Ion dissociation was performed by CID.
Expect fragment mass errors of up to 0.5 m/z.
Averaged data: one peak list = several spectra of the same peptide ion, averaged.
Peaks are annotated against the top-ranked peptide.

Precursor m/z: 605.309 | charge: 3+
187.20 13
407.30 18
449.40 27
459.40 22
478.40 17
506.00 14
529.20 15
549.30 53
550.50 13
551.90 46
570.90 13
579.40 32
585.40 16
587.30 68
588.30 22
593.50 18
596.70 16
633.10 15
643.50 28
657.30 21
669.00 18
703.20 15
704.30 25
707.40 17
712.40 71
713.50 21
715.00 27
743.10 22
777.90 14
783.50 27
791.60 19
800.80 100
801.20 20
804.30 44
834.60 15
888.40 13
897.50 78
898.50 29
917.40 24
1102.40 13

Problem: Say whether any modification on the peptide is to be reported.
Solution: No, there is none to report.

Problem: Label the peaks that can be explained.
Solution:
ion	m/z
y3 +FLK	407.30
y4 +A	478.40
y5 +A	549.30
y6 +Y	712.40
y7 +A	783.50
y8 +N	897.50
y8^2	449.40
y9^2 +I	506.00
y10^2 +F	579.40
y11^2 +Q	643.50
y12^2 +Q	707.40
y13^2 +A	743.10
y14^2 +D	800.80
b5	529.20
b6 +Q	657.30
b7 +F	804.30
b8 +I	917.40
b8^2	459.40
b10 +NA	1102.40
b10^2	551.90
b12^2 +YA	669.00
b13^2 +A	704.30
b14^2 +F	777.90
b15^2 +L	834.60
y14-H2O^2	791.60
a2	187.20
y6 isotope	713.50
y8 isotope	898.50

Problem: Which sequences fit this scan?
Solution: DVDAQQFINAYAAFLK, 0.99